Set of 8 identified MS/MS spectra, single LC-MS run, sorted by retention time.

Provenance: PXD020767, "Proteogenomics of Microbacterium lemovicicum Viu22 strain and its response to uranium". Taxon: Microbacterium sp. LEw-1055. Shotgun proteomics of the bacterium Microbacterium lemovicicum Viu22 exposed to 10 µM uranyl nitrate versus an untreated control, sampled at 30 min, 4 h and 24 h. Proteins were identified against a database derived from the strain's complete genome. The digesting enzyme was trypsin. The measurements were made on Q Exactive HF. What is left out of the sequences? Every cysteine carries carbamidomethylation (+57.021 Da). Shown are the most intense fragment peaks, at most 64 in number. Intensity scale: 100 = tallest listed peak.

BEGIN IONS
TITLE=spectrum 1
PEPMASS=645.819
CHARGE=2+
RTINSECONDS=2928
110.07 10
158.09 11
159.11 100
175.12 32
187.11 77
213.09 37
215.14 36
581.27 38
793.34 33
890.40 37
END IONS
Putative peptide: SVITPPDAGYDR
Probability correct: 90%
Theoretical neutral mass: 1289.6252 Da
Bonds covered: 5 of 11
Order taken from the database: S1-V2, I3-T4, P6-D7, A8-D11
Peak annotations:
- y1-17, 158.09
- a2, 159.11
- y1, 175.12
- b2, 187.11
- IT internal, 215.14
- y5, 581.27
- y7, 793.34
- y8, 890.40

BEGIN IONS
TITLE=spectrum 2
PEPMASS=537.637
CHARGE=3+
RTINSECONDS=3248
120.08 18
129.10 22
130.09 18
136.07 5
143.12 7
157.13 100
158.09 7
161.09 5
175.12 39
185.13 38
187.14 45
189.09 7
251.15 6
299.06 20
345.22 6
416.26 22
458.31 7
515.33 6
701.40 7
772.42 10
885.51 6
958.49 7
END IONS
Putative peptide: ALVNVREEGGAVALGR
Probability correct: 90%
Theoretical neutral mass: 1609.8900 Da
Bonds covered: 6 of 15
Order taken from the database: A1-L2, V3-R6, E7-A11, L14-G15
Peak annotations:
- a2, 157.13
- y1-17, 158.09
- y1, 175.12
- b2, 185.13
- y3, 345.22
- y4, 416.26
- y5, 515.33
- y10, 958.49

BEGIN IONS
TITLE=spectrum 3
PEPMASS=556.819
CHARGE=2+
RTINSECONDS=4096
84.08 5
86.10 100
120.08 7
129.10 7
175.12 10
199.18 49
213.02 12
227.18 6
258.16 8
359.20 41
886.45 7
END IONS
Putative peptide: LIAELVDPSR
Probability correct: 90%
Theoretical neutral mass: 1111.6237 Da
Bonds covered: 3 of 9
Order taken from the database: A3-D7, P8-S9
Peak annotations:
- imm L/I, 86.10
- y1, 175.12
- a2, 199.18
- b2, 227.18
- y3, 359.20
- y8, 886.45

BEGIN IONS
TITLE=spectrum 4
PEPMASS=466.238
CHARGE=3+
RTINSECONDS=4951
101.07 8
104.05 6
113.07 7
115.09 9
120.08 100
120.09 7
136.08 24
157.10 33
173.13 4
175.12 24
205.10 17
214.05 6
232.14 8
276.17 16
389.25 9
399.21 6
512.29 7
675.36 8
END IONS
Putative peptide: FGAADFLYISHR
Probability correct: 90%
Theoretical neutral mass: 1395.6935 Da
Bonds covered: 5 of 11
Order taken from the database: F1-G2, A3-L7, S10-H11
Peak annotations:
- imm F, 120.08
- imm Y, 136.08
- y1, 175.12
- b2, 205.10
- y3, 399.21
- y4, 512.29
- y5, 675.36

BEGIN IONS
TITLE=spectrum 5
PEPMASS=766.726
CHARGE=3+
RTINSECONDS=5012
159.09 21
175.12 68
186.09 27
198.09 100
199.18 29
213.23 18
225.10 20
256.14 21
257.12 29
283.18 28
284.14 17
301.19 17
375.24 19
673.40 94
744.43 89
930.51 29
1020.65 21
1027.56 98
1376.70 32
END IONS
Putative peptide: GTGIANAISHGYEPWAGQIVTR
Probability correct: 90%
Theoretical neutral mass: 2297.1553 Da
Bonds covered: 7 of 21
Order taken from the database: G1-H10, G11-E13, G17-I19, V20-T21
Peak annotations:
- imm W, 159.09
- y1, 175.12
- AN internal, 186.09
- b3-18, 198.09
- SH internal, 225.10
- PW-28 internal, 256.14
- ANA internal, 257.12
- PW internal, 284.14
- y3, 375.24
- y6, 673.40
- y7, 744.43
- y8, 930.51
- y9, 1027.56
- y12, 1376.70

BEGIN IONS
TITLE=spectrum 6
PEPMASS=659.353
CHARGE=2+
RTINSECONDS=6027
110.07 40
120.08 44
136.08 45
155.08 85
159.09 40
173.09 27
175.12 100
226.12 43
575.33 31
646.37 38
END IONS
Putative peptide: ATAEWLAWTIR
Probability correct: 90%
Theoretical neutral mass: 1316.6877 Da
Bonds covered: 4 of 10
Order taken from the database: A1-T2, A3-L6, W8-I10
Peak annotations:
- b2-18, 155.08
- imm W, 159.09
- b2, 173.09
- y1, 175.12
- b3-18, 226.12
- y4, 575.33
- y5, 646.37

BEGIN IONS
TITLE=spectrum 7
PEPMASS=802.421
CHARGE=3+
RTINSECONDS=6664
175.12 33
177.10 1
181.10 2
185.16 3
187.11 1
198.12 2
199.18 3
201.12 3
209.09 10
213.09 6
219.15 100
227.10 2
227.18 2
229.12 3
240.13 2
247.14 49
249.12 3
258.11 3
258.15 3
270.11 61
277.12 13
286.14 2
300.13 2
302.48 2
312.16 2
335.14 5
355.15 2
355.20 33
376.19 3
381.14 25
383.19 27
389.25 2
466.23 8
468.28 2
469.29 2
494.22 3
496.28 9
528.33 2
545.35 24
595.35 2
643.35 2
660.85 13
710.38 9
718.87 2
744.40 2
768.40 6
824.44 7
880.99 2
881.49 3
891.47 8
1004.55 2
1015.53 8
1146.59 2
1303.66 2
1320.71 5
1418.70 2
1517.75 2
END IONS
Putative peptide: VFEPGDIIVDGGNALFTDTIRR
Probability correct: 90%
Theoretical neutral mass: 2404.2387 Da
Bonds covered: 7 of 21
Order taken from the database: V1-F2, P4-D6, I8-D10, G11-D18, T19-R21
Peak annotations:
- y1, 175.12
- II-28 internal, 199.18
- DI-28 internal, 201.12
- EP-18 internal, 209.09
- a2, 219.15
- EP internal, 227.10
- II internal, 227.18
- DI internal, 229.12
- b2, 247.14
- FT internal, 249.12
- PGD internal, 270.11
- FE internal, 277.12
- GDI internal, 286.14
- GGNA internal, 300.13
- b3, 376.19
- PGDI internal, 383.19
- PGDII internal, 496.28
- y4-17, 528.33
- y4, 545.35
- y5-17, 643.35
- y12^2, 660.85
- y6-17, 744.40
- y15^2, 824.44
- y16^2, 880.99
- y16^2 M+1, 881.49
- y7-17, 891.47
- y8-17, 1004.55
- y19^2, 1015.53
- y12-17, 1303.66
- y12, 1320.71
- y13-17, 1418.70
- y14-17, 1517.75

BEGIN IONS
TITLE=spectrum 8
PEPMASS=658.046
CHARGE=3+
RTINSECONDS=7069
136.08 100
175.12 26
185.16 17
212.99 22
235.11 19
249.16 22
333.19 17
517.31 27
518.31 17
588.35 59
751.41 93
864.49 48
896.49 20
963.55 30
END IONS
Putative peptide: EAKPGVSNLLVIYAALTGR
Probability correct: 90%
Theoretical neutral mass: 1971.1153 Da
Bonds covered: 8 of 18
Order taken from the database: E1-L9, A15-L16, T17-G18
Peak annotations:
- imm Y, 136.08
- y1, 175.12
- YA internal, 235.11
- y3, 333.19
- y5, 517.31
- y6, 588.35
- y7, 751.41
- y8, 864.49
- b9, 896.49
- y9, 963.55